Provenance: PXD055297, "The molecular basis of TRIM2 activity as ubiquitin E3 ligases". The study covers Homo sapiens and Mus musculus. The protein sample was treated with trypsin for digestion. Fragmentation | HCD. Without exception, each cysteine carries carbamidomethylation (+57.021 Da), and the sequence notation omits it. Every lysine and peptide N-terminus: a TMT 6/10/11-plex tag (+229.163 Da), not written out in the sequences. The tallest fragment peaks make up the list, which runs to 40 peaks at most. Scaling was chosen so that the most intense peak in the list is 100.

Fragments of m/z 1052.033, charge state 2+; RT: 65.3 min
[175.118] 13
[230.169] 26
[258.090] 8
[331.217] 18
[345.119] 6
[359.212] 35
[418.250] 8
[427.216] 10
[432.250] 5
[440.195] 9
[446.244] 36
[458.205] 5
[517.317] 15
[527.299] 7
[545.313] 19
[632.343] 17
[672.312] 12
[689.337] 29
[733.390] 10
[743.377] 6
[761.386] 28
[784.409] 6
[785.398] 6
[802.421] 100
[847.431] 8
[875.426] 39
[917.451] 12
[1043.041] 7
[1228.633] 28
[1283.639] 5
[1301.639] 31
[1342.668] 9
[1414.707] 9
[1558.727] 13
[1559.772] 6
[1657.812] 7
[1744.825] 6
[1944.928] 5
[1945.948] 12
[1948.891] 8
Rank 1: ESVSENPTLDLPCSIGR [near certain]
Mods: only the fixed ones
Calculated monoisotopic mass: 2102.0517 Da
Explained intensity: 90%
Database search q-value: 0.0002
Protein: Metal-response element-binding transcription factor 2 (Mtf2, Q02395)
Residues: 425-441
Organism: Mus musculus
Neutral mass: 2102.051 Da
Fragment annotation:
y7: 802.42
b6: 875.43
b2: 446.24
b1: 359.21
b10: 1301.64
y6: 689.34
y11: 1228.63
b5: 761.39
cleaved tag: 230.17
b3: 545.31
a1: 331.22
b4: 632.34
a3: 517.32
y1: 175.12
y6-NH3: 672.31
y8: 917.45
internal PTLD: 427.22
a5: 733.39
b11: 1414.71
y12: 1342.67
internal PC: 258.09
a6: 847.43
a2: 418.25
b3-H2O: 527.30
y15: 1657.81
b5-H2O: 743.38
internal PCS: 345.12
y7-NH3: 785.40
y7-H2O: 784.41
b10-H2O: 1283.64
y4: 432.25
internal LPCS: 458.21